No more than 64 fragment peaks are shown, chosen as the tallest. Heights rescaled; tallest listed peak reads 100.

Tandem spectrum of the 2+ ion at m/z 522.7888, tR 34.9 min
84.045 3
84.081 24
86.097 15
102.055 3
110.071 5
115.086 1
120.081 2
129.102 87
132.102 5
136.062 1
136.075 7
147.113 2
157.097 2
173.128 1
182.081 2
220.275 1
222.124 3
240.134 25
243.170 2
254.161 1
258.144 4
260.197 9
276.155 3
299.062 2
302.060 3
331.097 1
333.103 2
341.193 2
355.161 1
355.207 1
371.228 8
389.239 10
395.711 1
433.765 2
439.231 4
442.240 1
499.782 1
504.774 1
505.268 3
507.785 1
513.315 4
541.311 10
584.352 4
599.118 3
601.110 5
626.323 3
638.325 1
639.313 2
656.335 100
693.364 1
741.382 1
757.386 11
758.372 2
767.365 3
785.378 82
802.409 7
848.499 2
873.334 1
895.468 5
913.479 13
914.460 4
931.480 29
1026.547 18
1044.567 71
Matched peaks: 132.102 -> y1 | 260.197 -> y2 | 389.239 -> y3 | 341.193 -> b3 | 442.240 -> b4 | 541.311 -> b5 | 656.335 -> b6 | 785.378 -> b7 | 913.479 -> b8 | 243.170 -> y2-NH3 | 371.228 -> y3-H2O | 638.325 -> b6-H2O | 639.313 -> b6-NH3 | 767.365 -> b7-H2O | 895.468 -> b8-H2O | 157.097 -> a2 | 513.315 -> a5 | 757.386 -> a7 | 1044.567 -> p | 240.134 -> int(EK-H2O) | 254.161 -> int(PR) | 258.144 -> int(EK) | 355.207 -> int(PRT) | 84.045 -> Imm-E-H2O | 84.081 -> Imm-K-NH3 | 86.097 -> Imm-L/I | 102.055 -> Imm-E
ID: SPRTVDEKL (very high)
Mods: none
Theoretical neutral mass: 1043.5611 Da
Matched intensity: 66%
Backbone bonds with an ion: 6 of 8
Protein: KAT8 regulatory NSL complex subunit 1-like protein (KANSL1L, A0AUZ9)
Residues: 32-40
Taxon: Homo sapiens
Measured neutral mass: 1043.563 Da

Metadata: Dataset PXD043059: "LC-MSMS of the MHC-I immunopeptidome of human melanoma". The sample derives from Homo sapiens. Sample details: extract: MHC class I immunoprecipitated peptides. A protease was not used on the sample before the peptides were measured. Tandem mass spectra were obtained on orbitrap.